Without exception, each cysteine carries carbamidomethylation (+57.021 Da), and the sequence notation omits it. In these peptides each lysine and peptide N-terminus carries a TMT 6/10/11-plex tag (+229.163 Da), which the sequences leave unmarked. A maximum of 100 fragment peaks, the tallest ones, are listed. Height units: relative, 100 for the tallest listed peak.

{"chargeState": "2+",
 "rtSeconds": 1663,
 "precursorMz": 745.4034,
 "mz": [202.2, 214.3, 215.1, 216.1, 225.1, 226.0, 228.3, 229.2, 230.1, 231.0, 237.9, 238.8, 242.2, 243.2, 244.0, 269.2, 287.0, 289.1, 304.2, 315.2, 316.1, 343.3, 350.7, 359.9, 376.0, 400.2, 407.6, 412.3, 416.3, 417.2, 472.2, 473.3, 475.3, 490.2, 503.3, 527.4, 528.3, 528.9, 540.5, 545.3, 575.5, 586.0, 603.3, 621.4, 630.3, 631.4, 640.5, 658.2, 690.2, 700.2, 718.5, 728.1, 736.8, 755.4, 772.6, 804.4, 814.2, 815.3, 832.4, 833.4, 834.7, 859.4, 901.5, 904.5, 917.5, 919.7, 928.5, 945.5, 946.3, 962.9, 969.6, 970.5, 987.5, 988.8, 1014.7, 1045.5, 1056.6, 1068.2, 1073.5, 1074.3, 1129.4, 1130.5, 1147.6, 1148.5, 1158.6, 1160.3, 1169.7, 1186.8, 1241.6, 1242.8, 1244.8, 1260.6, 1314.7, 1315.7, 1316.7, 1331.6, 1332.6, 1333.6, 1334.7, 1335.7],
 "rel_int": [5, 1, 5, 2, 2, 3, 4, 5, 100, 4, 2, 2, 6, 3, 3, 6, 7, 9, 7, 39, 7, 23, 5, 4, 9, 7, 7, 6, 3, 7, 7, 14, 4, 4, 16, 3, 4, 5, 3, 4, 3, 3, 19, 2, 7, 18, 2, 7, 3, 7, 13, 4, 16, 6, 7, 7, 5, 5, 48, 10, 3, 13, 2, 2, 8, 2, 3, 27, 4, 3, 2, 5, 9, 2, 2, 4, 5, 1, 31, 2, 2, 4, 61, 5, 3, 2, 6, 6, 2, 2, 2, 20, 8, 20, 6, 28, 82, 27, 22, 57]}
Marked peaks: y2 +ER = 304.2 | y3 +L = 417.2 | y4 +Q = 545.3 | y7 +SNL = 859.4 | y8 +Q = 987.5 | y9 +C = 1147.6 | b1 +I = 343.3 | b2 +C = 503.3 | b3 +Q = 631.4 | b4 +S = 718.5 | b5 +N = 832.4 | b6 +L = 945.5 | b7 +Q = 1073.5 | b8 +L = 1186.8 | b9 +E = 1315.7 | y3-NH3 = 400.2 | y4-H2O = 527.4 | y4-NH3 = 528.3 | y6-NH3 = 755.4 | y8-H2O = 969.6 | y8-NH3 = 970.5 | y9-NH3 = 1130.5 | b6-NH3 = 928.5 | b7-NH3 = 1056.6 | b8-NH3 = 1169.7 | a1 = 315.2 | a2 = 475.3 | a3 = 603.3 | a6 = 917.5 | b5 isotope = 833.4 | b6 isotope = 946.3 | y9 isotope = 1148.5 | b9 isotope = 1316.7
Putative IDs:
#1 ICQSNLQLER: near certain, 99%
Modifications: only the fixed ones
Chemical formula: C59[13C]4H109N18[15N]O20S
Calculated monoisotopic mass: 1488.7922 Da
Bonds covered: 9 of 9
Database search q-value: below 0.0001
Protein match: Integrin alpha-7 (Itga7, Q61738)
Neutral mass: 1488.792 Da

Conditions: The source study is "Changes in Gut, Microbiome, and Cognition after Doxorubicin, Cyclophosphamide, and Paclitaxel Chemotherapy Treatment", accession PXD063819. Biological source: Mus musculus. Protease for the digest: trypsin. Analysis was carried out on Orbitrap Eclipse. Fragment tolerance: 0.5 m/z.